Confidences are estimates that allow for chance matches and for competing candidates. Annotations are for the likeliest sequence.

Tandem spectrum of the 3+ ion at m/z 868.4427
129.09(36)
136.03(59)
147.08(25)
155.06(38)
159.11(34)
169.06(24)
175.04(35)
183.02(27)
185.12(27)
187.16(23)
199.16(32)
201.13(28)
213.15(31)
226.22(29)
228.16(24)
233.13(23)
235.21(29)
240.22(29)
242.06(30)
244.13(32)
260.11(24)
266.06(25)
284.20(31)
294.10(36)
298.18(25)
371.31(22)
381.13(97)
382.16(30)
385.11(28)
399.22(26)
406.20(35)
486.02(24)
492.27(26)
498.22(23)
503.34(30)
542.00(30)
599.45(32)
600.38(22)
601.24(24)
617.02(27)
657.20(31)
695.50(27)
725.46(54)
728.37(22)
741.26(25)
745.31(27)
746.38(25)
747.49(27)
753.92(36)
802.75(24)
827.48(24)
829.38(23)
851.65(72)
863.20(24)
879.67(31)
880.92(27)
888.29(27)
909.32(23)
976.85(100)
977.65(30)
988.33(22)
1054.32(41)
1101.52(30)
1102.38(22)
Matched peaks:
175.04  y1
185.12  a2
213.15  b2
284.20  a3
294.10  b3-H2O
381.13  b4-H2O
385.11  y3-NH3
399.22  b4
498.22  b5
725.46  y16++
728.37  y8-NH3
745.31  y8
753.92  y17++
802.75  y18++
829.38  b9-NH3 or b19++
879.67  y20++
976.85  y22++
1101.52  y12
1102.38  y12 13C
Candidate sequences:
1) (-17.03)-QTVSVPGPPGPPGPPGPPGAMGASAGQVR - confident
PTMs: cyclisation to pyroglutamate on the N-terminus
Calculated mass: 2602.2962 Da
Bonds covered: 11 of 28
Source protein: Collagen alpha-1(XVIII) chain (Col18a1, P39061)
Protein positions: 1436-1464
Organism: Mus musculus
Precursor neutral mass: 2602.306 Da

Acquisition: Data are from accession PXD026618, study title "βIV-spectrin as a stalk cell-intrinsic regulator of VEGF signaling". The origin of the sample is Mus musculus. Conditions of this sample: material: endothelial cells. Note that the instrument was Orbitrap Fusion Lumos. Low-resolution MS/MS; allow 0.5 m/z on fragment masses.